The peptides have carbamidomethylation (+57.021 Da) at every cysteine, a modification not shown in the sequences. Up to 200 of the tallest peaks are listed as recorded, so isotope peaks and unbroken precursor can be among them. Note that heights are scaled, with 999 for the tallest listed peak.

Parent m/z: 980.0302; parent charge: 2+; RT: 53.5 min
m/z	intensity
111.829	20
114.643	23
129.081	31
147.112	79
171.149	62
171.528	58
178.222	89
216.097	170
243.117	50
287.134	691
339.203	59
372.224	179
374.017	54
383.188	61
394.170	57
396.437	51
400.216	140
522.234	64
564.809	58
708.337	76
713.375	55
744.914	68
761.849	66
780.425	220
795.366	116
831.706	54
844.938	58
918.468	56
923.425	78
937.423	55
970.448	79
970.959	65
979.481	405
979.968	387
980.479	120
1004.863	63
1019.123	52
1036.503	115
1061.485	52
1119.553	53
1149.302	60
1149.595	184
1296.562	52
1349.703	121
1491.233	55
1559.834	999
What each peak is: 147.112 [y1], 216.097 [b2], 287.134 [b3], 372.224 [a4], 383.188 [b4-NH3], 394.170 [y3], 400.216 [b4], 522.234 [y4], 708.337 [y6], 780.425 [y14(2+)], 795.366 [y7], 923.425 [y8], 1036.503 [y9], 1149.595 [y10], 1349.703 [y12], 1559.834 [y14]
Peptide matches:
* TNAIPLTVILQSSVQSCK | 99%
PTMs: only the fixed ones
Monoisotopic mass: 1958.0507 Da
Error: -2.5 ppm
Intensity explained: 58%
Bond coverage: 12 of 17
Residues whose order the peaks leave open: T1-N2, P5-L6, T7-V8, S13-V14, S16-C17

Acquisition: Recorded for this sample: run type: standard. The data were collected using HCD fragmentation. The sample consists of synthetic peptides.